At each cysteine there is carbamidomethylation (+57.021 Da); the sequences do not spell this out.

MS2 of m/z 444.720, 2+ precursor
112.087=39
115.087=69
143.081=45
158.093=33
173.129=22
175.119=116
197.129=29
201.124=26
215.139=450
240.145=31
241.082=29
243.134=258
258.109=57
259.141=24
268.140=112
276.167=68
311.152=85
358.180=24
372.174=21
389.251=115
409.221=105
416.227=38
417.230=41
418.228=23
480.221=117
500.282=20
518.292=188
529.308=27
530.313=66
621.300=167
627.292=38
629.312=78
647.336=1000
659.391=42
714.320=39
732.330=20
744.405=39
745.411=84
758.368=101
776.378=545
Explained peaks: 175.119 y1 | 409.221 y3 | 621.300 y5 | 311.152 y5^2 | 268.140 b2 | 480.221 b4 | 627.292 b5 | 714.320 b6 | 158.093 y1-NH3 | 240.145 a2 | 112.087 imm R-NH3
Rank 1: (-17.03)-QRPDFSR
P(correct): 95%
Modified residues: cyclisation to pyroglutamate on the N-terminus | Theoretical neutral mass: 887.4250 Da | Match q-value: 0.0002 | Measured neutral mass: 887.425 Da

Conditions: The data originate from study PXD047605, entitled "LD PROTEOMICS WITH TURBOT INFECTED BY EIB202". Taxon: Scophthalmus maximus. Experimental condition: material: liver lipid droplets; time: 48 hours post-injection; treatment: PBS injection (control). Protease used: trypsin. The instrument was Q Exactive HF, and the fragmentation method was HCD.